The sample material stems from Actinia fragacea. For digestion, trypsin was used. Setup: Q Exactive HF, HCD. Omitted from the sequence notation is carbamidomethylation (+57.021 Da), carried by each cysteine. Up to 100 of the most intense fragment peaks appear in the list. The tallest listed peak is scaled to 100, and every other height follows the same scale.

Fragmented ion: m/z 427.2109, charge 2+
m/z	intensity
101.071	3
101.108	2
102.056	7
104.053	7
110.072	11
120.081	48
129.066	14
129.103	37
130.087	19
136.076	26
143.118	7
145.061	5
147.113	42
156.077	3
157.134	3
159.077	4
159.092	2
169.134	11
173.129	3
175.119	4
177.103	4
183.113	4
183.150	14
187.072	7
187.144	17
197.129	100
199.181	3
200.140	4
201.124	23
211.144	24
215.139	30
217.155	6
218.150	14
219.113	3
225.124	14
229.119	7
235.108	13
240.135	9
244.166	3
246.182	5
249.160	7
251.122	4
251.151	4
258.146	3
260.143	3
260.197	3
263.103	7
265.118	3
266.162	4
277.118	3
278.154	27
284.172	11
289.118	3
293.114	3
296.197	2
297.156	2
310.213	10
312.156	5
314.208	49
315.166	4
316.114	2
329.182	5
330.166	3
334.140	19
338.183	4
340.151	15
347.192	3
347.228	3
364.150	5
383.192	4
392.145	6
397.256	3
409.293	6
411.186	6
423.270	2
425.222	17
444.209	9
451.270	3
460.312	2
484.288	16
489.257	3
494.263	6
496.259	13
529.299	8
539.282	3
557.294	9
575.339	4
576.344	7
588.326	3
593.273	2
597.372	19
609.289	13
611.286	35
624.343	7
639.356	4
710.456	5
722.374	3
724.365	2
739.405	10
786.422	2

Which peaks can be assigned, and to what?
101.108 (immonium K) | 102.056 (a(1)) | 104.053 (immonium M) | 120.081 (immonium F) | 129.103 (y(1)-18) | 130.087 (y(1)-17) | 147.113 (y(1)) | 215.139 (a(2)) | 225.124 (b(2)-18) | 260.143 (y(2)-18) | 278.154 (y(2)) | 330.166 (a(3)) | 334.140 (int DAF) | 340.151 (b(3)-18) | 411.186 (b(4)-18) | 425.222 (y(3)) | 496.259 (y(4)) | 593.273 (y(5)-18) | 611.286 (y(5)) | 724.365 (y(6))

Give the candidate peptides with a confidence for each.
EIDAFMK
How sure: high

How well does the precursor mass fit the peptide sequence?
+2.5 ppm, based on a calculated m/z of 427.2098.

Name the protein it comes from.
Calretinin-like isoform X1 (LOC116306418, A0A6P8IY05, Actinia tenebrosa), residues 78 to 84.

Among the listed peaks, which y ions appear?
y1, y2, y3, y4, y5 and y6.

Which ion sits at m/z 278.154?
m/z 278.154 is y(2): the last 2 residues (MK), charge 1+.